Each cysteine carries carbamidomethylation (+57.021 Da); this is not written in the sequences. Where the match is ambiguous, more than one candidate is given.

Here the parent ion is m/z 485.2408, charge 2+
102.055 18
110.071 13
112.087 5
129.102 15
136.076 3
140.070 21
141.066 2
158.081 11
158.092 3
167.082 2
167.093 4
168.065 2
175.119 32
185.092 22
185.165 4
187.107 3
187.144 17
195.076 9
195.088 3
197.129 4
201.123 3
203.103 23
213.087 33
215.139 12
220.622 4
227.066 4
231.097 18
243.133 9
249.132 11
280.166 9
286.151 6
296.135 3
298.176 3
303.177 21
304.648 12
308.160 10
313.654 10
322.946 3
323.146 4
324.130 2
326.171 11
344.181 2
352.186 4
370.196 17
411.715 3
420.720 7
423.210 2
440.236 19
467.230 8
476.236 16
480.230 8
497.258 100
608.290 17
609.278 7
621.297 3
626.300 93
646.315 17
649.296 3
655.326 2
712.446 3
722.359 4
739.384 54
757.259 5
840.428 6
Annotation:
175.119: y1 +R
303.177: y2 +Q
440.236: y3 +H
497.258: y4 +G
249.132: y4^2
626.300: y5 +E
313.654: y5^2
739.384: y6 +L
370.196: y6^2
840.428: y7 +T
420.720: y7^2
231.097: b2 +ET
344.181: b3 +L
158.092: y1-NH3
286.151: y2-NH3
423.210: y3-NH3
480.230: y4-NH3
608.290: y5-H2O
609.278: y5-NH3
304.648: y5-H2O^2
722.359: y6-NH3
411.715: y7-H2O^2
213.087: b2-H2O
326.171: b3-H2O
649.296: b6-H2O
102.055: a1
203.103: a2
476.236: parent-H2O^2
167.093: int GH-CO
187.144: int TL-CO
195.088: int GH
197.129: int TL-H2O
215.139: int TL
243.133: int LE
323.146: int GHQ
324.130: int EGH
110.071: Imm-H
112.087: Imm-R-NH3
Suggested sequence: ETLEGHQR (99%)
Calculated monoisotopic mass: 968.4676 Da
Error: -0.5 ppm
Protein: Flotillin-1 (FLOT1, O75955)
Position in protein: 102-109
Measured neutral mass: 968.467 Da

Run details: The study's record names Homo sapiens and Doryteuthis pealeii. Proteolysis was carried out with trypsin. Acquisition details: instrument Orbitrap Exploris 480, fragmentation HCD.